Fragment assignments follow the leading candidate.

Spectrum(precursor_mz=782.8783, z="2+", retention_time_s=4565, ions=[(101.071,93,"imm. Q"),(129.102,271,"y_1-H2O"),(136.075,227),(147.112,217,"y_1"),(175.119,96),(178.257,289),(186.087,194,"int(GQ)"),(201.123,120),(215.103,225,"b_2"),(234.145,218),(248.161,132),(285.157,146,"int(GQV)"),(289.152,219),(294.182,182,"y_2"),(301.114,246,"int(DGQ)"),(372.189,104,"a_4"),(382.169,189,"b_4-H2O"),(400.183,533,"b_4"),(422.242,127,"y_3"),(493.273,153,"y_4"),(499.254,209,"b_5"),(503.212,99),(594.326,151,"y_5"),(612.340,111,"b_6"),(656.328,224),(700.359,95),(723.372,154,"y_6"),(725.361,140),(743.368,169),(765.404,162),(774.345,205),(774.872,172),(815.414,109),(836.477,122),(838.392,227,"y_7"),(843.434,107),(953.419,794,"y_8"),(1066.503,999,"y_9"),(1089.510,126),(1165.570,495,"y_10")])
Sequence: VDGQVIDDETAQFK [99%]
Modified residues: none; Monoisotopic mass: 1563.7417 Da; Mass error: +0.2 ppm; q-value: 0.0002; Observed mass: 1563.742 Da; Stretches of unproven order: V1-D2, G3-Q4

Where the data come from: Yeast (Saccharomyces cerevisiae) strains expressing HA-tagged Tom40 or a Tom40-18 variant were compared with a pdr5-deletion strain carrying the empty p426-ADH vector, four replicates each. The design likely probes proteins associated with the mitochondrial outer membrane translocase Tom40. Recorded for this sample: organism: Saccharomyces cerevisiae. Cleaved with trypsin. The fragmentation method was HCD.